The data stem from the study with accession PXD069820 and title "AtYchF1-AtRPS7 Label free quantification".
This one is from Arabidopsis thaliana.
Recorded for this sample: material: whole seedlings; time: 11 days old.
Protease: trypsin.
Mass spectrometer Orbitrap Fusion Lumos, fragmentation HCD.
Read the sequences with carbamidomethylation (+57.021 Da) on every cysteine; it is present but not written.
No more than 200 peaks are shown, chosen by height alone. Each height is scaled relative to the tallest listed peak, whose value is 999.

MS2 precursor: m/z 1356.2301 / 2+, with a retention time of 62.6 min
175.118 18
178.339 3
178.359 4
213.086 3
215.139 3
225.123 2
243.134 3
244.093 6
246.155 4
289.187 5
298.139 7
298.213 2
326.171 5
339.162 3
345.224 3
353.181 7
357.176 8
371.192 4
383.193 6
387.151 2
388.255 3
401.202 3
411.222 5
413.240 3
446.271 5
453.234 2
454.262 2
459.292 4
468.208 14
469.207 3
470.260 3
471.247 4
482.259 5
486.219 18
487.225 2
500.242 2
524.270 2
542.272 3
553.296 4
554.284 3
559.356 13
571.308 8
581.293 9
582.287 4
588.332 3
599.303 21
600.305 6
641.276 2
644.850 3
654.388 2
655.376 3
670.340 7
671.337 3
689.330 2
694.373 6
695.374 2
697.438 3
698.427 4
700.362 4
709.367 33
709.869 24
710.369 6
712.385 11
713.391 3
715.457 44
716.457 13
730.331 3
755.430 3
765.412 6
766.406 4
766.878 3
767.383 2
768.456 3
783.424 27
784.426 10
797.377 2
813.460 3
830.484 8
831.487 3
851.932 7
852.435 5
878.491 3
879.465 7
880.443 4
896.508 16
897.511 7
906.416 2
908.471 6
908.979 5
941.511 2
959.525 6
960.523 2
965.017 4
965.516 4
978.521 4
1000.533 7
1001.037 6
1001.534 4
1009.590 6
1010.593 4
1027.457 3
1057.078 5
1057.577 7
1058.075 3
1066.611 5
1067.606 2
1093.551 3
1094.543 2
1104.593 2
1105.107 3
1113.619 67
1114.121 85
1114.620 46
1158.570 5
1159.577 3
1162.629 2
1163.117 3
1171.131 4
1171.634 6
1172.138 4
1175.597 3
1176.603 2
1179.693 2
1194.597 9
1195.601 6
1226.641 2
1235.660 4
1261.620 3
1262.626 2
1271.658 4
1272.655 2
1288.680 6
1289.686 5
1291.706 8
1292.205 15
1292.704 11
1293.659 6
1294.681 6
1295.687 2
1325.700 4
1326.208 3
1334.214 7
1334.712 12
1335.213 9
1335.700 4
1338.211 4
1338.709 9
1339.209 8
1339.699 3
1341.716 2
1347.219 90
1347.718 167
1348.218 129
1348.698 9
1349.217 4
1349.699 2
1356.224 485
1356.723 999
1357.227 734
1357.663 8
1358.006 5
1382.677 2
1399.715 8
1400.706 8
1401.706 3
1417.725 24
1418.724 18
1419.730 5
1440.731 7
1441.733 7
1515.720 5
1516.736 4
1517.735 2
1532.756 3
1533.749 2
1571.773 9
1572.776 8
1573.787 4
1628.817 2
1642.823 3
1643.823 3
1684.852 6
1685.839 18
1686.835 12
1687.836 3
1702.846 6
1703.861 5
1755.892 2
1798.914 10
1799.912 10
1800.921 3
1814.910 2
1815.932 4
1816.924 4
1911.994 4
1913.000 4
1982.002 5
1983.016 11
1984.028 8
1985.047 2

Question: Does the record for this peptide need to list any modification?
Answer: None.

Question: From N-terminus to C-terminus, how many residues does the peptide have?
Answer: Length: 24 residues.

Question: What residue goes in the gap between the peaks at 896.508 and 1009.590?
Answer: The gap is 113.082, which matches leucine or isoleucine (L/I), residue mass 113.084.

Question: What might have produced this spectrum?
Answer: ELQDIIAILGLDELSEEDRLTVAR [99%]

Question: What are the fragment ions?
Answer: p^2 13C 1356.72, p^2 13C2 1357.23, p^2 1356.22, p-NH3^2 1347.72, p-NH3^2 13C 1348.22, p-H2O^2 1347.22, y20^2 13C 1114.12, y20^2 1113.62, y20^2 13C2 1114.62, y6 715.46, y12^2 709.37, b7 783.42, y12^2 13C 709.87, y12 1417.73, b5 599.30, y1 175.12, y15-NH3 1685.84, y12 13C 1418.72, b4 486.22, b8 896.51, y23^2 13C 1292.21, b4-H2O 468.21, y6 13C 716.46, y5 559.36, y15-NH3 13C 1686.84, y23^2 13C2 1292.70, b6 712.39, y16-NH3 1798.91, y16-NH3 13C 1799.91, b7 13C 784.43, b5-H2O 581.29, a5 571.31, y7 830.48, y23^2 1291.71, y12-NH3 1400.71, y12-H2O 1399.72, internal LQD 357.18, y15^2 851.93, y18^2 1000.53, b8 13C 897.51, y19^2 13C 1057.58, b3-H2O 353.18, internal QD 244.09, y18^2 13C 1001.04, y16^2 908.47, y15 1702.85, b7-H2O 765.41, y11 1288.68, b6-H2O 694.37, y15-H2O 1684.85, b5 13C 600.31, y21^2 13C 1171.63, b9 1009.59, y8 959.53, y12^2 13C2 710.37, y15^2 13C 852.44, y13-NH3 1515.72, y19^2 1057.08, y15 13C 1703.86, y16^2 13C 908.98, y10-NH3 1158.57, y11 13C 1289.69, y12 13C2 1419.73, b10 1066.61, y4 446.27, y16 1815.93, y13-NH3 13C 1516.74, y17-NH3 13C 1913.00, b9 13C 1010.59, y17-NH3 1911.99, y17^2 13C 965.52, b3 371.19, y6-NH3 698.43, y18^2 13C2 1001.53, y2 246.16, y17^2 965.02, y11-NH3 1271.66, y12-H2O^2 700.36, y21^2 13C2 1172.14, y21^2 1171.13, y16 13C 1816.92, internal LDEL 471.25, y7-NH3 813.46, y20-NH3^2 1105.11, internal DIIA 413.24, y19^2 13C2 1058.08, y16-NH3 13C2 1800.92, y12-NH3 13C 1401.71, y7 13C 831.49, y13^2 766.88, b8-H2O 878.49, internal LQDI 470.26, y13 1532.76, y15-NH3 13C2 1687.84, y3 345.22, y10-NH3 13C 1159.58, a7 755.43, b6 13C 713.39, y10 1175.60, b2 243.13, y6-H2O 697.44, a2 215.14, b10 13C 1067.61, y8-H2O 941.51, b11 1179.69, y8 13C 960.52, y13-NH3 13C2 1517.74, y13 13C 1533.75, internal IIA 298.21, y13^2 13C 767.38, b4 13C 487.23, y14-NH3 1628.82, b6-H2O 13C 695.37, y10 13C 1176.60, y22-NH3^2 1226.64, b2-H2O 225.12, y11-NH3 13C 1272.66

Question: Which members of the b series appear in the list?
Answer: b2, b3, b4, b5, b6, b7, b8, b9, b10 and b11.

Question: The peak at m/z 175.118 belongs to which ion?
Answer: The peak at m/z 175.118 is the ion y1, which here means the last residue (R), charge 1+.

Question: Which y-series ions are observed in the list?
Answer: y1, y2, y3, y4, y5, y6, y7, y8, y10, y11, y12, y13, y15, y16, y17, y18, y19, y20, y21 and y23.